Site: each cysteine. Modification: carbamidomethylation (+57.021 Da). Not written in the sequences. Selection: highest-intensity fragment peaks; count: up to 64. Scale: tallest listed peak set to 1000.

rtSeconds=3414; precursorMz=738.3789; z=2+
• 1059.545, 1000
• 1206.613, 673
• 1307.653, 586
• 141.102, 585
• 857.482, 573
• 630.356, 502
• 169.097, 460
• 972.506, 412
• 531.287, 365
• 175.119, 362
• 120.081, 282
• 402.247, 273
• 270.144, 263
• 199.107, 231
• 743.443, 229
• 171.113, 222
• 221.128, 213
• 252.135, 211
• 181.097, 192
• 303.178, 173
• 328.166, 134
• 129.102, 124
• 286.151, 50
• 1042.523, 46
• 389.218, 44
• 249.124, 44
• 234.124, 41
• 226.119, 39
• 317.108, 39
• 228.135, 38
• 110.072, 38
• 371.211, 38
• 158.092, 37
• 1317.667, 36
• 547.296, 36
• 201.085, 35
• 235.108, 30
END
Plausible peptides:
1) APTFSDNLVEVQR: 99%
Bond coverage: 11 of 12
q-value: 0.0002
Precursor neutral mass: 1474.743 Da
Order not shown by the fragments: A1-P2
Matched peaks:
1059.545 → y9
1206.613 → y10
1307.653 → y11
141.102 → a2
857.482 → y7
630.356 → y5
169.097 → b2
972.506 → y8
531.287 → y4
175.119 → y1
120.081 → Imm-F
402.247 → y3
270.144 → b3
199.107 → int(PT)
743.443 → y6
171.113 → int(PT-CO)
221.128 → int(TF-CO)
252.135 → b3-H2O
181.097 → int(PT-H2O)
303.178 → y2
286.151 → y2-NH3
1042.523 → y9-NH3
249.124 → int(TF)
317.108 → int(SDN)
228.135 → int(NL)
158.092 → y1-NH3
235.108 → int(FS)

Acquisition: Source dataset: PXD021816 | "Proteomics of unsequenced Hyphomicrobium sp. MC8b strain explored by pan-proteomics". organism=Hyphomicrobium sp. MC8b. Recorded for this sample: strain: MC8b; material: cells; medium: mineral minimal medium; time: exponential phase; genome: PRJEB40967. Peptides were generated by digestion with trypsin. For these measurements the instrument was Q Exactive HF.